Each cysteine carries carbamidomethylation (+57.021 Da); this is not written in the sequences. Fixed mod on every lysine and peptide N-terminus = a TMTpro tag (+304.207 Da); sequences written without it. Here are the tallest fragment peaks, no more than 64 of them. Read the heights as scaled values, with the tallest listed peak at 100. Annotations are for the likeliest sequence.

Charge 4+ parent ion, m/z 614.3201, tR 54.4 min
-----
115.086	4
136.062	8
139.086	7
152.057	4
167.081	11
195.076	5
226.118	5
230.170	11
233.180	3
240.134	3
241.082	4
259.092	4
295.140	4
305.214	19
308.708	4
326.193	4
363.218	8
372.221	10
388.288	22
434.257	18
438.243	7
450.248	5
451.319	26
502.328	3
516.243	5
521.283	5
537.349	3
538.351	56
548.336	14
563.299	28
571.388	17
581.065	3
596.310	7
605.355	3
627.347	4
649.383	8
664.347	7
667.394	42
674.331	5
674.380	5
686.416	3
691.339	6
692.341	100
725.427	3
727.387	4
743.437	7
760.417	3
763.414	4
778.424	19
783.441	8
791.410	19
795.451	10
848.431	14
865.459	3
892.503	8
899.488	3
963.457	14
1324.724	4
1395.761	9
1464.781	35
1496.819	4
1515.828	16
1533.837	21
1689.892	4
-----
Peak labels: 451.319 = y1+ +K, 538.351 = y2+ +S, 667.394 = y3+ +E, 795.451 = y4+ +Q, 892.503 = y5+ +P, 434.257 = b1+ +E, 563.299 = b2+ +E, 692.341 = b3+ +E, 791.410 = b4+ +V, 848.431 = b5+ +G, 963.457 = b6+ +D, 1395.761 = b7+ +K, 649.383 = y3-H2O+, 778.424 = y4-NH3+, 438.243 = y5-NH3++, 783.441 = y9-H3PO4++, 1464.781 = b8-H3PO4+, 1689.892 = b10-H3PO4+, 664.347 = a3+, 763.414 = a4+, 226.118 = PQ internal, 241.082 = EE-H2O internal, 259.092 = EE internal, 548.336 = DK internal, 605.355 = GDK internal, 305.214 = whole tag
Possible identities: {"EEEVGDKS(ph)PQESK": 0.99}
Theoretical neutral mass: 2453.2509 Da; Matched intensity: 66%; Backbone bonds with an ion: 12 of 12; Species: Rattus norvegicus; Specificity: one end was not made by the enzyme

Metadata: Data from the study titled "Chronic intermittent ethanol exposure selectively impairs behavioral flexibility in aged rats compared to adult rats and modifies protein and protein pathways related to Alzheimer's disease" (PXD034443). Sample origin: Rattus norvegicus. Conditions of this sample: material: hippocampus; time: aged (70 weeks old at start); extract: phosphopeptide enrichment; tmt mix: ethanol gavage and water gavage rats; fraction: 11. Cleavage enzyme: trypsin. Run on Q Exactive HF.